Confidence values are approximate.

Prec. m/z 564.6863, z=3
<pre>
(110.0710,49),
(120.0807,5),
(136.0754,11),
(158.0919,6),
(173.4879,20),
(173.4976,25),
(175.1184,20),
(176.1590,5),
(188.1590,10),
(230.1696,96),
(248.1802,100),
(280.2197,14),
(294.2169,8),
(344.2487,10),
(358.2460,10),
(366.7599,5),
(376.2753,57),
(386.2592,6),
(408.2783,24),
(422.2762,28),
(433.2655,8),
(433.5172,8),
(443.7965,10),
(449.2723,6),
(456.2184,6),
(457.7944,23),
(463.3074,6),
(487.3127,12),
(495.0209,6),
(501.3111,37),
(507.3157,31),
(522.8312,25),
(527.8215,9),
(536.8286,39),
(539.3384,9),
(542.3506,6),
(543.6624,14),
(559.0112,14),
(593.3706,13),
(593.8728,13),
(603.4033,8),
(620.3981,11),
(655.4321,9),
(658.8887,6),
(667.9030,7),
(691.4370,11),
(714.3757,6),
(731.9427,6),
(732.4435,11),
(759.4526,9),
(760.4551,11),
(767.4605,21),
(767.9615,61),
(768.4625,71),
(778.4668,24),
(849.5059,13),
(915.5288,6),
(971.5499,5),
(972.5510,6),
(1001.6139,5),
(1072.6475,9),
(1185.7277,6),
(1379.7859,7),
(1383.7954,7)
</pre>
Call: [+229.1629]-K[+229.1629]QQASAIMK[+229.1629] (prob. 99%)
Formula: C66[13C]12H137N16[15N]3O19S | Monoisotopic mass: 1691.0372 Da | Precursor error: -0.1 ppm | Precursor neutral mass: 1691.037 Da
Annotation:
y1 376.28
y2 507.32
y3 620.40
y4 691.44
y5 778.47
y6 849.51
b1^2 294.22
b2^2 358.25
b3^2 422.28
b4^2 457.79
b5 1001.61
b5^2 501.31
b6 1072.65
b6^2 536.83
b7 1185.73
b7^2 593.37
b8^2 658.89
y5-H2O 760.46
b6-H2O^2 527.82
prec-NH3^3 559.01
whole tag 230.17
b7^2 isotope 593.87

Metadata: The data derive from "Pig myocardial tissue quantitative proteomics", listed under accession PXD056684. Biological source: Sus scrofa domesticus. Conditions of this sample: strain: Large White; material: myocardial tissue. Peptides were generated by digestion with trypsin. Peptides were fragmented with HCD and the spectra were recorded on Orbitrap Fusion.